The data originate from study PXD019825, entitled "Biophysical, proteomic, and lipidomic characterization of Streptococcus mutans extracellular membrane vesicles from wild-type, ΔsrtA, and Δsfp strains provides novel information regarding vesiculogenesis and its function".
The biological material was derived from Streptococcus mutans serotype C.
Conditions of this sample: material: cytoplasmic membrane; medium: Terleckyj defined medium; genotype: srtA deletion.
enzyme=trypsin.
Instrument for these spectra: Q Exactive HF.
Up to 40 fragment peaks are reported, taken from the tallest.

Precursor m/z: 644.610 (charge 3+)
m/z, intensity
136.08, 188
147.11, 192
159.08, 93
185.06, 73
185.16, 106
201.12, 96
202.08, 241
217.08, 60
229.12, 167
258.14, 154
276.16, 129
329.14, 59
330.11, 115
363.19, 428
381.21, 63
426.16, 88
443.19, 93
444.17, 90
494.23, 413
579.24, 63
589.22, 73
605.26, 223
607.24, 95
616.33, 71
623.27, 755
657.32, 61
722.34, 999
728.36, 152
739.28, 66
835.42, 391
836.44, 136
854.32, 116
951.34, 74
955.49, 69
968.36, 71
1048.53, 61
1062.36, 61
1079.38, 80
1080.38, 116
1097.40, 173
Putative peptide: TGTSNYDDNELVEMSEK
Reliability: firm
Mods: none | Formula: C78H122N20O35S | Calculated mass: 1930.8102 Da | Intensity explained: 77% | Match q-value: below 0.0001 | Protein: Penicillin-binding protein PBP1A (pbp1a, A0AAX1K0V0) | Position in protein: 588-604 | Observed mass: 1930.808 Da | Order not fixed by the main ion series: T1-G2, T3-D7
Identified fragments:
147.11 → y1 +K
276.16 → y2 +E
363.19 → y3 +S
494.23 → y4 +M
623.27 → y5 +E
722.34 → y6 +V
835.42 → y7 +L
159.08 → b2 +TG
739.28 → b7
854.32 → b8 +D
968.36 → b9 +N
1097.40 → b10 +E
258.14 → y2-H2O
605.26 → y5-H2O
329.14 → b4-H2O
443.19 → b5-H2O
444.17 → b5-NH3
607.24 → b6-NH3
1080.38 → b10-NH3
201.12 → int. VE-CO
217.08 → int. SE
229.12 → int. VE
136.08 → immonium Y
Probably mixed in: SNMNIAFEYAK [z=2] - b2 202.08, y3 381.21, y5 657.32, y6 728.36, y8 955.49